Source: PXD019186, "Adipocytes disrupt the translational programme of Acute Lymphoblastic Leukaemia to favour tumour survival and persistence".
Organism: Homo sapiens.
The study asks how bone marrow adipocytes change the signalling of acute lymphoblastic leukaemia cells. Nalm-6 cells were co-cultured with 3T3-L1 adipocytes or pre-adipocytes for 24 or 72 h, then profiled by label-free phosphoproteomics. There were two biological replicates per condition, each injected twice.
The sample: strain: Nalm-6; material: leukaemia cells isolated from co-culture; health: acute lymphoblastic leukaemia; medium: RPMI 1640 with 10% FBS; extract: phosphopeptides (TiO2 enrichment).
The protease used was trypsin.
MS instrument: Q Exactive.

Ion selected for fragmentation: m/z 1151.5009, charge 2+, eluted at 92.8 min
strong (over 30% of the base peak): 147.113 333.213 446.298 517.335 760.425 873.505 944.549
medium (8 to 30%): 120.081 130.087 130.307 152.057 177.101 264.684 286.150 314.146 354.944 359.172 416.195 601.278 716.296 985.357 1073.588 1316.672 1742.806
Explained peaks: 147.113 is y1 | 333.213 is y3 | 446.298 is y4 | 517.335 is y5 | 760.425 is y7 | 873.505 is y8 | 944.549 is y9 | 1073.588 is y10 | 1316.672 is y12 | 314.146 is b5 | 130.087 is y1-NH3 | 601.278 is b8-H3PO4 | 716.296 is b9-H3PO4 | 286.150 is a5 | 120.081 is Imm-F
Proposed peptide: AGGAGFGT[Phospho]DGDDQEAINEAISVK
Probability: 0.99
Mods: phosphorylation on T8; Molecular formula: C92H145N26O41P; Mass error: +3.2 ppm; Intensity explained: 82%; Protein's organism: Homo sapiens; Observed mass: 2300.987 Da; Stretches of unproven order: A1-G5, F6-D11, D12-Q13, N17-E18, S21-V22